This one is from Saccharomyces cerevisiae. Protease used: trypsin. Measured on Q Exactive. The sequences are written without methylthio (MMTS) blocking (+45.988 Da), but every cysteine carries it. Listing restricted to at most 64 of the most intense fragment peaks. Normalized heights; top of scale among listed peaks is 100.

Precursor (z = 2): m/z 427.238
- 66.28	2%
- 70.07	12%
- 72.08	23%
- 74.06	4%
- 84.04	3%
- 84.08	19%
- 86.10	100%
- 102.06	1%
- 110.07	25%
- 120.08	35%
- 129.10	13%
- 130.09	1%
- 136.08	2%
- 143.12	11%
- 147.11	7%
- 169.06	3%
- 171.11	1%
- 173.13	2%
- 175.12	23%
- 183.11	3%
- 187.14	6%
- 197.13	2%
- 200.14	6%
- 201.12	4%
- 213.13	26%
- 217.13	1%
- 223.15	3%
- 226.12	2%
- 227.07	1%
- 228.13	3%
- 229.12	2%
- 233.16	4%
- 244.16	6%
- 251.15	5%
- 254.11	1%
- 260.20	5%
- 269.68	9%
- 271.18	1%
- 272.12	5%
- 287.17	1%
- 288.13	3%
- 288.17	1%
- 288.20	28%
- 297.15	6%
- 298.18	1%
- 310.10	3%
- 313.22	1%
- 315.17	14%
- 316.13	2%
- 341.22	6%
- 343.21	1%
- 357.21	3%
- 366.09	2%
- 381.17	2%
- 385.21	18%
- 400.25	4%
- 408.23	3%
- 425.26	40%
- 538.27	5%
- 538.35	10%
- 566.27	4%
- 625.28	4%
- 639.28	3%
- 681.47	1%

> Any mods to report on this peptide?
Yes - cyclisation to pyroglutamate on the N-terminus.

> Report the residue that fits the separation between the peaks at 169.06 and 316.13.
The gap comes to 147.07. The residue that fits is phenylalanine (F), residue mass 147.07.

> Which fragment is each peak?
a1: 84.04
L/I immonium: 86.10
H immonium: 110.07
F immonium: 120.08
b2: 169.06
y1: 175.12
internal LH-CO: 223.15
internal LH: 251.15
y4++: 269.68
y2-NH3: 271.18
a3: 288.13
y2: 288.20
b3: 316.13
y5++: 343.21
y3-NH3: 408.23
y3: 425.26
a5: 538.27
y4: 538.35
b5: 566.27

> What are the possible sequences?
1) [Gln->pyro-Glu]-QGFLHIR [very high]

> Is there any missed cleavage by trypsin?
Zero missed sites.

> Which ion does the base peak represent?
Identity of m/z 86.10: L/I immonium - the immonium ion of leucine or isoleucine.

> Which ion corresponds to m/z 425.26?
Ion: y3. m/z: 425.26. Corresponds to the last 3 residues (HIR), charge 1+.

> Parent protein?
Dolichyl-phosphate beta-glucosyltransferase (ALG5, P40350), residues 156 to 162.